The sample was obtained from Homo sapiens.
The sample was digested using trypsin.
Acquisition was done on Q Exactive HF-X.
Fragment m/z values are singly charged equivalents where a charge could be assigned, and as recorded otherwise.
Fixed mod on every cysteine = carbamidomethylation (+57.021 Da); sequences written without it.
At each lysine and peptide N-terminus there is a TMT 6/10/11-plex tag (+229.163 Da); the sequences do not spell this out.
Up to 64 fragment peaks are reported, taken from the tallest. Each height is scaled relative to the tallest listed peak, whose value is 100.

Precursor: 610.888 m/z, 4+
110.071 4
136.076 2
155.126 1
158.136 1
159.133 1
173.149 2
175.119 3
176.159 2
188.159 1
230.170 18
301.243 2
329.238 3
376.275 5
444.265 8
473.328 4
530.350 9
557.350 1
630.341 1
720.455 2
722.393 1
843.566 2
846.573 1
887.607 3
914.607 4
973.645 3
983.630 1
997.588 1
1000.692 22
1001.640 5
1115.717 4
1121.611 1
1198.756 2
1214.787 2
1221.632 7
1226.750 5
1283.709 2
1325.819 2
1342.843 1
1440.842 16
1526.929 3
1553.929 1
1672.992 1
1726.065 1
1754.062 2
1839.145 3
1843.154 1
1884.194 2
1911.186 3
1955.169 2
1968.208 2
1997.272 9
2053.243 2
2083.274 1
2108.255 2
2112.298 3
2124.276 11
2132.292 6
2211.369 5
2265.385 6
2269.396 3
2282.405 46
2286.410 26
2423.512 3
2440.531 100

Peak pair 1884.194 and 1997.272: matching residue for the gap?
For a gap of 113.078, the match is leucine or isoleucine (L/I), with residue mass 113.084.

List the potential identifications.
1) VDLKSPQVDIKGPK (99%)

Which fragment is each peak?
prec 2440.531, y5 1000.692, intact tag 230.170, b9 1440.842, y12 1997.272, y3 530.350, b2 444.265, b5 1001.640, b7 1226.750, y1 376.275, y2 473.328, b4 914.607, y6 1115.717, y4 887.607, b11 1911.186, y10 1526.929, a5 973.645, b1 329.238, y13 2112.298, b8 1325.819, a7 1198.756, y7 1214.787, y9^2 720.455, a1 301.243, y11 1884.194, b12 1968.208, b10 1553.929, b5-18 983.630, y8 1342.843, b3 557.350